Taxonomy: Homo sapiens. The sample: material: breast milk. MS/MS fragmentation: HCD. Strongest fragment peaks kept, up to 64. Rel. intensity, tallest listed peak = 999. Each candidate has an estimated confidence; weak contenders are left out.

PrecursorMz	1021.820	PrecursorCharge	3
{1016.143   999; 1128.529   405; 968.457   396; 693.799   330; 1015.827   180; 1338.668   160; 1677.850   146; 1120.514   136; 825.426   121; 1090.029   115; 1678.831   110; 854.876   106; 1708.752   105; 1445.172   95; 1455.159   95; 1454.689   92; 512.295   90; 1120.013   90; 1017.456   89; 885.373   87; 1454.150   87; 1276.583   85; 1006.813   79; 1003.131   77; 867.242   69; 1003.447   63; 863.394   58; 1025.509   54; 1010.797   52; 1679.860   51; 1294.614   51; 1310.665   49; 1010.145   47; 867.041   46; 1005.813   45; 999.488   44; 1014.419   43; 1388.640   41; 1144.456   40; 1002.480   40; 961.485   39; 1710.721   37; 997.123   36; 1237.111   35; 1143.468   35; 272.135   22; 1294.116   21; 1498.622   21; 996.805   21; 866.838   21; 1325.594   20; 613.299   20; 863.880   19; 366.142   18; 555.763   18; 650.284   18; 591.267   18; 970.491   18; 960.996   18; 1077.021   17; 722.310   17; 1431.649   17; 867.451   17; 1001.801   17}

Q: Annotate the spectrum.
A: y5 = 591.27 | y6 +M = 722.31 | y7 +Y = 885.37 | y8 +E = 1014.42 | y9 +E = 1143.47 | y10 2+ +R = 650.28 | y11 2+ +S = 693.80 | y14 2+ +PLE = 863.39 | y16 2+ +PI = 968.46 | y19 2+ +SSE = 1120.01 | y22 2+ +PSE = 1276.58 | y25 2+ +LQN = 1454.15 | b4 = 512.30 | b7 +PSE = 825.43 | b9 +SS = 999.49 | b10 +E = 1128.53 | b11 2+ +P = 613.30 | b12 +I = 1338.67 | b15 +PLE = 1677.85 | b17 2+ +SR = 961.00 | b18 2+ +E = 1025.51 | b19 2+ +E = 1090.03 | b22 2+ +YMN = 1294.12 | b25 2+ +GMN = 1445.17 | y2-NH3 = 272.14 | y12-NH3 = 1498.62 | y14-NH3 = 1708.75 | y14-NH3 2+ = 854.88 | y24-H2O 2+ = 1388.64 | b10-H2O 2+ = 555.76 | prec-H2O 3+ = 1015.83 | prec-NH3 3+ = 1016.14 | y19 2+ isotope = 1120.51 | b22 2+ isotope = 1294.61

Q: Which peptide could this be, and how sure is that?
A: RLQNPSESSEPIPLESREEYMNGMNR
Certainty: 99%
Not ruled out: none close

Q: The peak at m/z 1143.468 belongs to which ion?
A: m/z: 1143.468 | Ion: y9 | Description: the last 9 residues (EEYMNGMNR), charge 1+